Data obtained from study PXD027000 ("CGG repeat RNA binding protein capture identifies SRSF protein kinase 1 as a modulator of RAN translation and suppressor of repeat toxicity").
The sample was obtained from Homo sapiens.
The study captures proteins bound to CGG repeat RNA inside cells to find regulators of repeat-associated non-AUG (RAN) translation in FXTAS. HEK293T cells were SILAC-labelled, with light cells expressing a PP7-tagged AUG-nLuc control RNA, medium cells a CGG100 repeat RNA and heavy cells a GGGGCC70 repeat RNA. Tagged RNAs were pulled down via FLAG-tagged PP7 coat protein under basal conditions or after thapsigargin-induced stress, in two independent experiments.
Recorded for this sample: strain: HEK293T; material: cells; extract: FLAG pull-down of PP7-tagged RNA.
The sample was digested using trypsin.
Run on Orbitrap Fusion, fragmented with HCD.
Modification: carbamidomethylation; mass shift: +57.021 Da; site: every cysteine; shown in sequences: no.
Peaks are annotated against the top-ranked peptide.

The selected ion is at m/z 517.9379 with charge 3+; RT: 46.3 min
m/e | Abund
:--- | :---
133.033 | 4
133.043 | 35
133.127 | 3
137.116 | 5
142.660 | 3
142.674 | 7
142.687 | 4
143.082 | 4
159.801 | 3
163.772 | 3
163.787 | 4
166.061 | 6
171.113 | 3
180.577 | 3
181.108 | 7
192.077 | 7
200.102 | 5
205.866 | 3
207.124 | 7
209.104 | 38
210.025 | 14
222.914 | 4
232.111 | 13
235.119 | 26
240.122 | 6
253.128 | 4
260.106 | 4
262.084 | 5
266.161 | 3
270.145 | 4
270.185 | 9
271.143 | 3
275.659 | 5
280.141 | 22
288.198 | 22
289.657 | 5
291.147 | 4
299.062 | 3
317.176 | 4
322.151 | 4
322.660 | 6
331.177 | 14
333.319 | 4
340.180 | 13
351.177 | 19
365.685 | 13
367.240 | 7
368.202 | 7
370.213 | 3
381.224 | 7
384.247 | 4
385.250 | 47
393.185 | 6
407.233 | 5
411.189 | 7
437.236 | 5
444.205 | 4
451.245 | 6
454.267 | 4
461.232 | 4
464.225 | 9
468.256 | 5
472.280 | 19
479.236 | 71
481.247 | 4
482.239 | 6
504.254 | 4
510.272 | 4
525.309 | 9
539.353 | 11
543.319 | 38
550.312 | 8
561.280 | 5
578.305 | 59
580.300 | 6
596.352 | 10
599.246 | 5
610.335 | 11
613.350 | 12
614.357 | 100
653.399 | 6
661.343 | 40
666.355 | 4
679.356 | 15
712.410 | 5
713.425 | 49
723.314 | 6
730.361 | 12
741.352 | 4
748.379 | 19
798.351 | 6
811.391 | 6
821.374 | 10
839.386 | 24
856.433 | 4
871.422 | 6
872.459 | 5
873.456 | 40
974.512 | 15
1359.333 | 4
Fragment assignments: 133.043 imm C(cam), 133.127 y1-H2O, 143.082 int AA, 171.113 int VA, 181.108 a2, 200.102 int AQ, 207.124 int PH-CO, 209.104 b2, 232.111 int CV-CO, 235.119 int PH, 240.122 b5^2, 260.106 int CV, 262.084 int TC, 270.185 y2-H2O, 271.143 int AAQ, 280.141 b3, 288.198 y2, 289.657 b6^2, 322.151 int SPH, 331.177 b7-H2O^2, 340.180 b7^2, 351.177 b4, 367.240 y3-H2O, 385.250 y3, 411.189 b8-H2O^2, 437.236 y8^2, 451.245 a5, 454.267 y4-H2O, 472.280 y4, 479.236 b5, 525.309 y5-H2O, 543.319 y5, 550.312 a6, 561.280 b6-NH3, 578.305 b6, 596.352 y6-H2O, 614.357 y6, 661.343 b7-H2O, 679.356 b7, 713.425 y7, 811.391 a8, 821.374 b8-H2O, 839.386 b8, 856.433 y8-NH3, 873.456 y8, 974.512 y9
Candidate peptides:
  AHAAQVTCVAASPHK[Label:2H(4)] (0.99)
Modifications: a SILAC label on K15; Chemical formula: C65H102[2H]4N22O20S; Cleavages seen: 12 of 14; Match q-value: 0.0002; From protein: Methylosome protein WDR77 (WDR77, Q9BQA1); Location: 165-179; Precursor neutral mass: 1550.792 Da; Residues the ladder does not order: A1-H2, H14-K15